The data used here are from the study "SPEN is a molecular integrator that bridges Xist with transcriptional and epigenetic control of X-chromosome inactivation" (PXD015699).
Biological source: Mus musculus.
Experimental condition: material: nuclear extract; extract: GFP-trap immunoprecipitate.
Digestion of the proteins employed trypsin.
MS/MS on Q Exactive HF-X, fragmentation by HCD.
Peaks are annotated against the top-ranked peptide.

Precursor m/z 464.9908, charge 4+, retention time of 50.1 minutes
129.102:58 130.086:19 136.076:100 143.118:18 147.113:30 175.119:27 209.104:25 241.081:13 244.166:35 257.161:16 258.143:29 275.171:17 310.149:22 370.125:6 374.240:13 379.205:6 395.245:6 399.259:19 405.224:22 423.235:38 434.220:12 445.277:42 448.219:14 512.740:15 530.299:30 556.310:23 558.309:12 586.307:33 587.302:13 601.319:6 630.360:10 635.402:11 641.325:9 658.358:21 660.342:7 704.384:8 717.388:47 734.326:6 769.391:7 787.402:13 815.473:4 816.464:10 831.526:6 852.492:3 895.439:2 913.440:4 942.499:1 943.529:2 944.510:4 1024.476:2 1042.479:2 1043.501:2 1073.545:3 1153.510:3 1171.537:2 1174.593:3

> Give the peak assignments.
[(147.11, "y1+ +K"), (275.17, "y2+ +Q"), (374.24, "y3+ +V"), (445.28, "y4+ +A"), (815.47, "y7+ +ELQ"), (944.51, "y8+ +E"), (1073.55, "y9+ +E"), (1174.59, "y10+ +T"), (209.10, "b2+ +HA"), (310.15, "b3+ +T"), (423.24, "b4+ +I"), (913.44, "b8+"), (1042.48, "b9+ +E"), (1171.54, "b10+ +E"), (129.10, "y1-H2O+"), (130.09, "y1-NH3+"), (257.16, "y2-H2O+"), (258.14, "y2-NH3+"), (556.31, "y5-NH3+"), (405.22, "b4-H2O+"), (895.44, "b8-H2O+"), (448.22, "b8-H2O++"), (1024.48, "b9-H2O+"), (512.74, "b9-H2O++"), (1153.51, "b10-H2O+"), (136.08, "Y immonium")]

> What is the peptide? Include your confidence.
HATIYPTEEELQAVQK
Reliability: firm
Other contenders: n/a

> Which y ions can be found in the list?
y1, y2, y3, y4, y7, y8, y9 and y10.

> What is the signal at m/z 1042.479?
The m/z 1042.479 peak is b9+, meaning the first 9 residues (HATIYPTEE), charge 1+.